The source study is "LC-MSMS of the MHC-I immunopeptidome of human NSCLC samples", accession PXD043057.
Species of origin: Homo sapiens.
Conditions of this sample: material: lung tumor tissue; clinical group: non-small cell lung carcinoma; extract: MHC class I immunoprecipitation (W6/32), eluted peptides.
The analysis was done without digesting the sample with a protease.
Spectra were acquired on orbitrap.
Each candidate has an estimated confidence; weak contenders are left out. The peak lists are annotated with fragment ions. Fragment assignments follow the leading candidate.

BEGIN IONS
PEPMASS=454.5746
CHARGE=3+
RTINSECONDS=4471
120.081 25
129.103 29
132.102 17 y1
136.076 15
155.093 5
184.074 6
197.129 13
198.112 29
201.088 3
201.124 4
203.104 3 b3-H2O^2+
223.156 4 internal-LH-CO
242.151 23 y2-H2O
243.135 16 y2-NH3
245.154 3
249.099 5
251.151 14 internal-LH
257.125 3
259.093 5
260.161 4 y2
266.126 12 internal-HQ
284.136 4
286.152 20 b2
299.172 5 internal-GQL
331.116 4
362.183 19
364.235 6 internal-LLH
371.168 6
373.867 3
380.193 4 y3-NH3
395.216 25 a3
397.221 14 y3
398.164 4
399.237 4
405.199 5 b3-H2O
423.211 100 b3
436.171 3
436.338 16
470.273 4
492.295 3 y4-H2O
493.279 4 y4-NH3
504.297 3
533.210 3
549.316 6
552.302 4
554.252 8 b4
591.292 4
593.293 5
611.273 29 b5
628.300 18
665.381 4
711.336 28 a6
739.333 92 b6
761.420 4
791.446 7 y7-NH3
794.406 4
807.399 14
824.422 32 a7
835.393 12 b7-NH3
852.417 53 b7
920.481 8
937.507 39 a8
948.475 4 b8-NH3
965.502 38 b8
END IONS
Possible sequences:
1. REHMGQLLHQL, confident, 99%
Modifications: none
Molecular formula: C58H96N20O16S
Theoretical neutral mass: 1360.7034 Da
Cleavages seen: 9 of 10
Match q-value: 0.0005
Source protein: Eukaryotic translation initiation factor 4 gamma 1 (EIF4G1, Q04637)
Position in protein: 1294-1304
Protein's organism: Homo sapiens
Stretches of unproven order: R1-E2